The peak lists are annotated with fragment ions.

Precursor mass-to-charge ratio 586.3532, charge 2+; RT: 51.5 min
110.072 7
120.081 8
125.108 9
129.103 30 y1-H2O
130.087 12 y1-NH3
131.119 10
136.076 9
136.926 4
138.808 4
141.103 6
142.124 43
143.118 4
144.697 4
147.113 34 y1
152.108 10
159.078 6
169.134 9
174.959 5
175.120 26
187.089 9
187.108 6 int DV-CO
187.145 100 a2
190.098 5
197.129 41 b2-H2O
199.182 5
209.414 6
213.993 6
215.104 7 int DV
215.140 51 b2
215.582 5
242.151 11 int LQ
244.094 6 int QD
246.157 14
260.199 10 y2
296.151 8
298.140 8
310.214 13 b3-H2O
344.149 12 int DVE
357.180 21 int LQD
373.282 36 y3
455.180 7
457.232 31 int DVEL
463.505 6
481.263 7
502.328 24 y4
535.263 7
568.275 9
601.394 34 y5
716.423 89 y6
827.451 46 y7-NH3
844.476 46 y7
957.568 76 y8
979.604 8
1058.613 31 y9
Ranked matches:
* LTLQDVELLK	99%
Modifications: none
Elemental formula: C53H94N12O17
Explained intensity: 74%
Backbone bonds with an ion: 9 of 9
Protein: E3 ubiquitin-protein ligase TRIM32 (TRIM32, Q13049)
Observed mass: 1170.692 Da

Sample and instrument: The sample analysed here came from Homo sapiens. Fragmentation used: HCD.